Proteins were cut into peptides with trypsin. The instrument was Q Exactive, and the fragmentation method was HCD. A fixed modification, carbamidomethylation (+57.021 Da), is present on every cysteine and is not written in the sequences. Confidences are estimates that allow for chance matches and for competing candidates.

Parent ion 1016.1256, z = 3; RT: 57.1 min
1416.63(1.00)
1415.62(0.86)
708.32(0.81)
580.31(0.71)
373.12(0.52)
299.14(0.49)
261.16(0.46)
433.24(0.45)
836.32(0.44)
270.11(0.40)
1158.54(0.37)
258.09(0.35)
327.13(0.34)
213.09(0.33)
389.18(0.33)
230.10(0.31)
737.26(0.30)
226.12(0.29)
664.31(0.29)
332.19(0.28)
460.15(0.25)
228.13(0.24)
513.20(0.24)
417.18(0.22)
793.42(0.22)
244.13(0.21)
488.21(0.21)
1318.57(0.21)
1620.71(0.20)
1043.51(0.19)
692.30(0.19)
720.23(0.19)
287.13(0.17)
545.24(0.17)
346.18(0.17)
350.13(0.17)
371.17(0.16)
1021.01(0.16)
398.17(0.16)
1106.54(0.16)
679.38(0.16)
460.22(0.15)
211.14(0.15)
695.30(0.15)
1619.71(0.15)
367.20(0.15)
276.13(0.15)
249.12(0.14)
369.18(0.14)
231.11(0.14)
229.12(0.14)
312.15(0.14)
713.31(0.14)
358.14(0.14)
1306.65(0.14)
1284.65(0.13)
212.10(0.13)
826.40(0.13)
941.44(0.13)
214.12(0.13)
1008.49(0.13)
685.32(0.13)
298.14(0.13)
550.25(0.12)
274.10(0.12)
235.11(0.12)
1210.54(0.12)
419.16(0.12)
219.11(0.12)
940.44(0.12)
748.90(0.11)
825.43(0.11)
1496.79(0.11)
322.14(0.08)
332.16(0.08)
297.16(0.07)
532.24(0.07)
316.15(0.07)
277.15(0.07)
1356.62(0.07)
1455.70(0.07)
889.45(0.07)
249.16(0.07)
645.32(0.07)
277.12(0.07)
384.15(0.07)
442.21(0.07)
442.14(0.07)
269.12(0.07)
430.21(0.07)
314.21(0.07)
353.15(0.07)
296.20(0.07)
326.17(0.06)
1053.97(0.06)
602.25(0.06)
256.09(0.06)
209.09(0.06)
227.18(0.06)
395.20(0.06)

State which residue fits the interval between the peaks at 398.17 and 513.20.
The gap amounts to 115.03; the matching residue is aspartate (D) at residue mass 115.03.

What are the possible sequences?
YYADSILNPDGFAGFPCDSYNVFTANK [secure]

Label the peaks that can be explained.
y2-NH3 = 244.13; int ADS-H2O = 256.09; y2 = 261.16; int TAN-H2O = 269.12; int PDG = 270.11; int ADS = 274.10; int GFA = 276.13; int TAN = 287.13; int SIL-H2O = 296.20; int DSI-H2O = 298.14; a2 = 299.14; int SIL = 314.21; int DSI = 316.15; b2 = 327.13; y3 = 332.19; int YAD = 350.13; int PCD = 373.12; int NPDG = 384.15; b3 = 398.17; int PDGF = 417.18; y4 = 433.24; int PCDS = 460.15; int PDGFA = 488.21; b4 = 513.20; int PDGFAG = 545.24; y5 = 580.31; y6 = 679.38; a6 = 685.32; b6-H2O = 695.30; y12^2 = 708.32; b6 = 713.31; int PCDSYN = 737.26; y7 = 793.42; b7 = 826.40; b8 = 940.44; y9 = 1043.51; y19^2 = 1053.97; y10 = 1158.54; y11 = 1318.57; b12 = 1356.62; y12 = 1415.62; y12 isotope = 1416.63; y14 = 1619.71; y14 isotope = 1620.71

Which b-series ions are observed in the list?
b2, b3, b4, b6, b7, b8 and b12.

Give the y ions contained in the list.
y2, y3, y4, y5, y6, y7, y9, y10, y11, y12, y14 and y19.

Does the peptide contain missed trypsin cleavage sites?
No missed sites.

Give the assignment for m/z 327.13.
The annotation at m/z 327.13 is b2, which stands for the first 2 residues (YY), charge 1+.